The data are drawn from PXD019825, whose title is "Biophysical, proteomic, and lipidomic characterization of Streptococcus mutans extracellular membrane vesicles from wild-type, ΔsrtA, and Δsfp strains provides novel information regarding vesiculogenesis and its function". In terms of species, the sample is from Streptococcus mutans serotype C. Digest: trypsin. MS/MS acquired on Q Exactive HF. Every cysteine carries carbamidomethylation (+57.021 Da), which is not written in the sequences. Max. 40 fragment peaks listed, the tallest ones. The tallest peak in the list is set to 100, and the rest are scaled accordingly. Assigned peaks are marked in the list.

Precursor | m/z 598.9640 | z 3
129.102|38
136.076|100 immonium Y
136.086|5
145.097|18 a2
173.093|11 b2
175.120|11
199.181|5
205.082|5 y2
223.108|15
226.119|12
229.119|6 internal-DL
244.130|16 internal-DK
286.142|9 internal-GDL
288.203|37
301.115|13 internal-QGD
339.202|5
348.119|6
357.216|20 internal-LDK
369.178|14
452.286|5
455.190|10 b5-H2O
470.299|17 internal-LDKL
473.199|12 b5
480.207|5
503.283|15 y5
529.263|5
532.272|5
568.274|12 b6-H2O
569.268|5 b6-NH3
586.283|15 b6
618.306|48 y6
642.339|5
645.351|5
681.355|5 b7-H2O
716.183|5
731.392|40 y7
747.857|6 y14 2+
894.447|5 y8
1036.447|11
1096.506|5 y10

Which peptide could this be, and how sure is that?
TAQGDLIDSYLDKLGDA (0.99)